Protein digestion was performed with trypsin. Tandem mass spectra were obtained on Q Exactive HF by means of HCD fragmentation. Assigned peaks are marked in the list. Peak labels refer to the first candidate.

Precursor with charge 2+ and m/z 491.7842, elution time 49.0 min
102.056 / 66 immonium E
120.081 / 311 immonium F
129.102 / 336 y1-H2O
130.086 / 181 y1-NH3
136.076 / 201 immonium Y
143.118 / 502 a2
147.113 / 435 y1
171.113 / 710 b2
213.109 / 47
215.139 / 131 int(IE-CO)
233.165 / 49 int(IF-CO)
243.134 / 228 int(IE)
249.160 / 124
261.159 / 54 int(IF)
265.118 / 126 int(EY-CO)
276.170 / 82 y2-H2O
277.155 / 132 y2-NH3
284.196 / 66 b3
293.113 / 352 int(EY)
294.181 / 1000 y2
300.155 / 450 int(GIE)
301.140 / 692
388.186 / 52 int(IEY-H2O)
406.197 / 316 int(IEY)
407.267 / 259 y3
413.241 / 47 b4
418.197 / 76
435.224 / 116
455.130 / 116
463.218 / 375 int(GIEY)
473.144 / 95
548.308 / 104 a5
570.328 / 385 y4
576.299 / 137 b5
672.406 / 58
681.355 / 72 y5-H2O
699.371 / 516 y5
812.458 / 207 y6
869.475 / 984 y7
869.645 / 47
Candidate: LGIEYIFK
Match confidence: almost certain
Next best: -
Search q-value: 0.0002
Precursor neutral mass: 981.554 Da
Order not fixed by the main ion series: none